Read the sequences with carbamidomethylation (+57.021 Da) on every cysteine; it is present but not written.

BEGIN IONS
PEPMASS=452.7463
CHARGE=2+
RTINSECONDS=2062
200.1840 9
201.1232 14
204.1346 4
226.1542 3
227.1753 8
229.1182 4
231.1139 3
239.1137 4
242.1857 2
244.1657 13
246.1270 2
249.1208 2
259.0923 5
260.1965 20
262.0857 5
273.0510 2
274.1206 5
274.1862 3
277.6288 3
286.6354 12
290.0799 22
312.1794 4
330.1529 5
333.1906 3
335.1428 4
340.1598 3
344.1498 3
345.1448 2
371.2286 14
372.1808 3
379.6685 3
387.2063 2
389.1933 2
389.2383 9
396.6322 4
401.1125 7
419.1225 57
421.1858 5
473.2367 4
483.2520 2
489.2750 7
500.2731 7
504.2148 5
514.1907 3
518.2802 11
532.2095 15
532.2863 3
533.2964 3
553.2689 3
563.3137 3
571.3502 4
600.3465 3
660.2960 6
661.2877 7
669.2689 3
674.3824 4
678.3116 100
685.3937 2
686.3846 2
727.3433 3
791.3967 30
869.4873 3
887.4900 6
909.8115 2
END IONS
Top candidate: LLCEELK, probability 50% or LICEELK, probability 50%
I/L variants: identical fragment masses.
Observed mass: 903.478 Da
Annotated peaks (first sequence): 227.1753 b2; 242.1857 y2-18; 246.1270 internal LC-28; 259.0923 internal EE; 260.1965 y2; 262.0857 internal CE-28; 274.1206 internal LC; 290.0799 internal CE; 371.2286 y3-18; 387.2063 b3; 389.2383 y3; 401.1125 internal CEE-18; 419.1225 internal CEE; 500.2731 y4-18; 518.2802 y4; 532.2095 internal LCEE; 660.2960 y5-18; 661.2877 y5-17; 678.3116 y5; 791.3967 y6

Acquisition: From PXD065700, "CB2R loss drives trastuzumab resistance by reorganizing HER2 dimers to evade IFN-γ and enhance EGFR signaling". Sample from Homo sapiens. Sample details: strain: HEK293T; material: cells; genotype: HER2 overexpression. Peptides were generated by digestion with trypsin. Mass spectrometer: Q Exactive. Fragmentation method: HCD.